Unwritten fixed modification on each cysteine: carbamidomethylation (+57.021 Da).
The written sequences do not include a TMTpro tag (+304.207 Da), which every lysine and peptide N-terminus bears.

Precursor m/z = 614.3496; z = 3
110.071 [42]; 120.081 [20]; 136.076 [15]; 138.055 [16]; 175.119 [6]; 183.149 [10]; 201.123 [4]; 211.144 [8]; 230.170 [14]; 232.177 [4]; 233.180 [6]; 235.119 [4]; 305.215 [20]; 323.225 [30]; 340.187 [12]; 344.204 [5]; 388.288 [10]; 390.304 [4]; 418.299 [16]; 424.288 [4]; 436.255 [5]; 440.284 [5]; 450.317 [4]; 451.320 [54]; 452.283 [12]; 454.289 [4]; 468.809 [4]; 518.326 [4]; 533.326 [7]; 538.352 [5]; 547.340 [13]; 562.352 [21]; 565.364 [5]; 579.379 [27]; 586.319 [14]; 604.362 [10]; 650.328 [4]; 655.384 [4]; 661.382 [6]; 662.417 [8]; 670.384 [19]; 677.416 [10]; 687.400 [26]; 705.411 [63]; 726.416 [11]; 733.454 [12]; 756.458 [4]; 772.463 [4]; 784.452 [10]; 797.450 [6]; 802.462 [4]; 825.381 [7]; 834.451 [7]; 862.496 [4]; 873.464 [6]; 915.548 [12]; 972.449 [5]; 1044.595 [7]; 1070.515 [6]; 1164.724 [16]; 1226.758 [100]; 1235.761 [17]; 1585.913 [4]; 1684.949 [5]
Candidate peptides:
- IEGTPLEAM[+15.9949]QK | confident
Modified residues: oxidation on M9
Molecular formula: C68[13C]14H139N15[15N]4O25S
Calculated monoisotopic mass: 1840.0261 Da
Precursor error: +0.5 ppm
Backbone bonds with an ion: 10 of 10
Order not fixed by the main ion series: none
Interpreted peaks:
110.071 [42] ?; 120.081 [20] ?; 136.076 [15] ?; 138.055 [16] ?; 175.119 [6] ?; 183.149 [10] ?; 201.123 [4] ?; 211.144 [8] ?; 230.170 [14] ?; 232.177 [4] ?; 233.180 [6] ?; 235.119 [4] ?; 305.215 [20] tag ion; 323.225 [30] ?; 340.187 [12] internal PLE; 344.204 [5] ?; 388.288 [10] ?; 390.304 [4] a(1); 418.299 [16] b(1); 424.288 [4] ?; 436.255 [5] ?; 440.284 [5] ?; 450.317 [4] ?; 451.320 [54] y(1); 452.283 [12] ?; 454.289 [4] ?; 468.809 [4] ?; 518.326 [4] ?; 533.326 [7] ?; 538.352 [5] ?; 547.340 [13] b(2); 562.352 [21] y(2)-17; 565.364 [5] ?; 579.379 [27] y(2); 586.319 [14] ?; 604.362 [10] b(3); 650.328 [4] ?; 655.384 [4] ?; 661.382 [6] ?; 662.417 [8] y(3)-64; 670.384 [19] ?; 677.416 [10] a(4); 687.400 [26] b(4)-18; 705.411 [63] b(4); 726.416 [11] y(3); 733.454 [12] y(4)-64; 756.458 [4] ?; 772.463 [4] ?; 784.452 [10] b(5)-18; 797.450 [6] y(4); 802.462 [4] b(5); 825.381 [7] ?; 834.451 [7] ?; 862.496 [4] y(5)-64; 873.464 [6] ?; 915.548 [12] b(6); 972.449 [5] ?; 1044.595 [7] b(7); 1070.515 [6] ?; 1164.724 [16] ?; 1226.758 [100] ?; 1235.761 [17] ?; 1585.913 [4] ?; 1684.949 [5] ?

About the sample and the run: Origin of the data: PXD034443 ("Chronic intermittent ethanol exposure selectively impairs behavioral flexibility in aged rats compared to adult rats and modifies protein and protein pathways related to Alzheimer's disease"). Taxonomy: Rattus norvegicus. The sample: material: hippocampus; time: young adult (8 weeks old at start); tmt mix: ethanol gavage and water gavage rats; fraction: 5. Protease used: trypsin. Tandem mass spectra were obtained on Q Exactive HF.